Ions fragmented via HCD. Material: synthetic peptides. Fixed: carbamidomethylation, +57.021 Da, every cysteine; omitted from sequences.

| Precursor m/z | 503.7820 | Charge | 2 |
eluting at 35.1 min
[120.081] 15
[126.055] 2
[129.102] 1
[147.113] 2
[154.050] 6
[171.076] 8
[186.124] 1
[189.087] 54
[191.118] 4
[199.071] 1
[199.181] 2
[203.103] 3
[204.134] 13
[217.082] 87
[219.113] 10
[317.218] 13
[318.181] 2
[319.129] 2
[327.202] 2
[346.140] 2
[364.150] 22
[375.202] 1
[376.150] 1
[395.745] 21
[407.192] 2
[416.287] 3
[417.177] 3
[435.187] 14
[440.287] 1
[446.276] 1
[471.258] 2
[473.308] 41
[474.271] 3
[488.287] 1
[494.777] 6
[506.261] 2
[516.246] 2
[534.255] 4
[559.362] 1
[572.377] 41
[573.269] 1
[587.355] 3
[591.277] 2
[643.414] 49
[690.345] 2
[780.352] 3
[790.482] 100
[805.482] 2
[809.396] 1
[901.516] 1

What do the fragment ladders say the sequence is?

Precursor m/z 503.7820, charge 2+, neutral mass 1005.549 Da.

Reading from the C-terminal end, the y series starts at water plus a proton (19.018):
y1 147.113: +128.095 = K
y2 204.134: +57.021 = G
y3 317.218: +113.084 = L/I
y4 416.287: +99.069 = V
y5 473.308: +57.021 = G
y6 572.377: +99.069 = V
y7 643.414: +71.037 = A
y8 790.482: +147.068 = F
The last y ion falls 216.07 short of MH+, which corresponds to possibly D + T, or E + S (order not shown)

From the N-terminus, the b series, with one proton (1.007) as its origin:
b2 217.082: +216.075 = possibly D + T, or E + S (order not shown)
b3 364.150: +147.068 = F
b4 435.187: +71.037 = A
b5 534.255: +99.068 = V
b6 591.277: +57.022 = G
b7 690.345: +99.068 = V
Step from the last b ion to MH+ less water: 298.20 = an unassigned stretch

Reading, N- to C-terminus: <gap 216.075>FAVGVLGK (unresolved stretches are given as masses). Leu and Ile weigh the same, so both are written L.

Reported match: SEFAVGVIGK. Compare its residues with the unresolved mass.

216.075 = SE (calculated 216.075)
Whole peptide: calculated 1005.549 Da, measured 1005.549.

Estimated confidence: very high, 99%
Interpreted peaks: 147.113 = y1 | 204.134 = y2 | 317.218 = y3 | 416.287 = y4 | 473.308 = y5 | 572.377 = y6 | 643.414 = y7 | 790.482 = y8 | 395.745 = y8²⁺ | 217.082 = b2 | 364.150 = b3 | 435.187 = b4 | 534.255 = b5 | 591.277 = b6 | 690.345 = b7 | 129.102 = y1-H2O | 186.124 = y2-H2O | 901.516 = y9-H2O | 199.071 = b2-H2O | 346.140 = b3-H2O | 417.177 = b4-H2O | 516.246 = b5-H2O | 573.269 = b6-H2O | 189.087 = a2 | 407.192 = a4 | 506.261 = a5 | 494.777 = precursor-H2O²⁺ | 191.118 = int FA-CO | 219.113 = int FA | 318.181 = int FAV | 327.202 = int AVGV | 375.202 = int FAVG | 120.081 = imm. F